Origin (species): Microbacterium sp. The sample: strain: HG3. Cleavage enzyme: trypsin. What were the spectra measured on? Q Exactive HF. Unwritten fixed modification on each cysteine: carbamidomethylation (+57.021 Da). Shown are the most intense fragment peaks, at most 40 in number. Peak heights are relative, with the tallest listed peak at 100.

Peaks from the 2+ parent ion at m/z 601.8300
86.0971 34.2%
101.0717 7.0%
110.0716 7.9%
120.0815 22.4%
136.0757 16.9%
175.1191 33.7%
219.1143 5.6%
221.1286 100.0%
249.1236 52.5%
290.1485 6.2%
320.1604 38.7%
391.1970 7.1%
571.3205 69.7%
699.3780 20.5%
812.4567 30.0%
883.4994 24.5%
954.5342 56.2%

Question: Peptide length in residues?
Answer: The peptide has 11 residues.

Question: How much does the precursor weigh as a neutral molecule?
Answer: 1201.645 Da. Working: subtract the proton mass 1.00728 from the m/z, then multiply by 2.

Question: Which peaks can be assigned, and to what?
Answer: y1 175.1191 | y2 290.1485 | y5 571.3205 | y6 699.3780 | y7 812.4567 | y8 883.4994 | y9 954.5342 | b2 249.1236 | b3 320.1604 | b4 391.1970 | a2 221.1286 | int. FA 219.1143 | Imm-L/I 86.0971 | Imm-Q 101.0717 | Imm-F 120.0815

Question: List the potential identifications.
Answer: TFAALQPLADR 0.99

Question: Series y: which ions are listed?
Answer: y1, y2, y5, y6, y7, y8 and y9.

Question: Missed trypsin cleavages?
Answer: None.

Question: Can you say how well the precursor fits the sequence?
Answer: By calculation the m/z is 601.8300, which means an error of -0.1 ppm.